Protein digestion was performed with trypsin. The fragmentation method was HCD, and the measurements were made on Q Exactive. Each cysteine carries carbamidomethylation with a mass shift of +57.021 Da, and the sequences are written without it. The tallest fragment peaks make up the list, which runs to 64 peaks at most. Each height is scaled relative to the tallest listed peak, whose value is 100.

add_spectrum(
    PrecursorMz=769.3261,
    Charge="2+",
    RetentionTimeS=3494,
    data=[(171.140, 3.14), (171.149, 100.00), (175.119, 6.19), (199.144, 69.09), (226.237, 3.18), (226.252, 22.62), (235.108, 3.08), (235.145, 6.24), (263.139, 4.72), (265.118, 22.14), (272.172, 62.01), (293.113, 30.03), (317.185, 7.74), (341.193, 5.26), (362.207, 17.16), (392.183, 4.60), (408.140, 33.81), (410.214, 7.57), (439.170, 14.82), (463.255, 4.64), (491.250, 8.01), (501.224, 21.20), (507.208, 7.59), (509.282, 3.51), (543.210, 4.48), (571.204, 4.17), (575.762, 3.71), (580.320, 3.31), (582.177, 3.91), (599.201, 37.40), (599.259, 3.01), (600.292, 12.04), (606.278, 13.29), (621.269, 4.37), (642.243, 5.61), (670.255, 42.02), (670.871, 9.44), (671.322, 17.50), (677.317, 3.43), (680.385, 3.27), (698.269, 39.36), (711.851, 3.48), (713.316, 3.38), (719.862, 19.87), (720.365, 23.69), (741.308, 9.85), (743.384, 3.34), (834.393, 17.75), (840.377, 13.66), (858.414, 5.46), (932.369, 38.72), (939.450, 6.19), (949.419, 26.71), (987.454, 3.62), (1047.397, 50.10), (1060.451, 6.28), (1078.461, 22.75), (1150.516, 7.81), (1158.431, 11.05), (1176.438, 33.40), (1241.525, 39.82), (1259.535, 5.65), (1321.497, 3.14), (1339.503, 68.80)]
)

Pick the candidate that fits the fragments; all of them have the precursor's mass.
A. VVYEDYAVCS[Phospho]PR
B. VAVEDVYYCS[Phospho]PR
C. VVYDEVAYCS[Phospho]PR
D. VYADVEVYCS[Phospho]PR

VVYEDYAVCS[Phospho]PR, candidate A. How many b and y ions match? 16 for A, 5 for B, 12 for C and 7 for D.

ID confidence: 0.99
Fragment ions:
171.15 → a2
175.12 → y1
199.14 → b2
235.11 → int. YA
235.15 → int. VY-CO
263.14 → int. VY
265.12 → int. YE-CO
272.17 → y2
293.11 → int. YE
341.19 → y3-H3PO4
362.21 → b3
392.18 → int. VYE
408.14 → int. YED
439.17 → y3
463.26 → a4
491.25 → b4
501.22 → y4-H3PO4
507.21 → int. VYED
571.20 → int. YEDY
582.18 → y4-NH3
599.20 → y4
600.29 → y5-H3PO4
606.28 → b5
621.27 → y10-H3PO4²⁺
670.26 → y10²⁺
698.27 → y5
834.39 → y7-H3PO4
840.38 → b7
932.37 → y7
939.45 → b8
949.42 → y8-H3PO4
1047.40 → y8
1078.46 → y9-H3PO4
1158.43 → y9-H2O
1176.44 → y9
1241.53 → y10-H3PO4
1321.50 → y10-H2O
1339.50 → y10